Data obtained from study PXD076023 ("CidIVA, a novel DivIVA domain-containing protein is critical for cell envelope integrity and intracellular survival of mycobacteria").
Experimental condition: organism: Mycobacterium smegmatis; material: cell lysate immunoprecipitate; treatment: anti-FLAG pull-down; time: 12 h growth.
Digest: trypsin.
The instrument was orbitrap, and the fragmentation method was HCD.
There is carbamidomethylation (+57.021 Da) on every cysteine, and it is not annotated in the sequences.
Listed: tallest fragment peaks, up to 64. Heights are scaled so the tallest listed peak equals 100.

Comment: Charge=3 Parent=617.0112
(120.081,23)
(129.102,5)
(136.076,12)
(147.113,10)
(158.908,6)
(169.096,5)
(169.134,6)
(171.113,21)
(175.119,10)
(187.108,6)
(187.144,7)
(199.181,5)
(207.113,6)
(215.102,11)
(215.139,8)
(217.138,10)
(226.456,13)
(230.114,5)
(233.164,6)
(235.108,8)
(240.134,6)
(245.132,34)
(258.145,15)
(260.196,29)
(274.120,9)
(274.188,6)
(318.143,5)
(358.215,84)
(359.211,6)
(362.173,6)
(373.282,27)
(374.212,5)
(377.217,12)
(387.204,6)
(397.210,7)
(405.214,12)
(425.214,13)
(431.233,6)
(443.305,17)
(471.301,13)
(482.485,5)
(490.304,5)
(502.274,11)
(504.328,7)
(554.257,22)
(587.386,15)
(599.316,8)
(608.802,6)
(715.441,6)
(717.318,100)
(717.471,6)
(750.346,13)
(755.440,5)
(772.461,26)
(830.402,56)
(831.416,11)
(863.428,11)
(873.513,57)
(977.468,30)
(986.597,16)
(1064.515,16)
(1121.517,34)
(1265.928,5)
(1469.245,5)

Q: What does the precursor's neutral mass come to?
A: Neutral mass = 3 × (m/z − 1.00728) = 1848.012 Da.

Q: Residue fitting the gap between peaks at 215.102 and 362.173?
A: The step is 147.071; phenylalanine (F) has residue mass 147.068 and matches it.

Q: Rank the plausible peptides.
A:
1. VDFAGPYLITGQSLLVR	99%

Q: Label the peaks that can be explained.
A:
- imm(F), 120.081
- imm(Y), 136.076
- y1, 175.119
- a2, 187.108
- b2, 215.102
- y2, 274.188
- int. GPY, 318.143
- b3, 362.173
- y5, 587.386
- y6, 715.441
- b7, 750.346
- y7-NH3, 755.440
- y7, 772.461
- b8, 863.428
- y8, 873.513
- y9, 986.597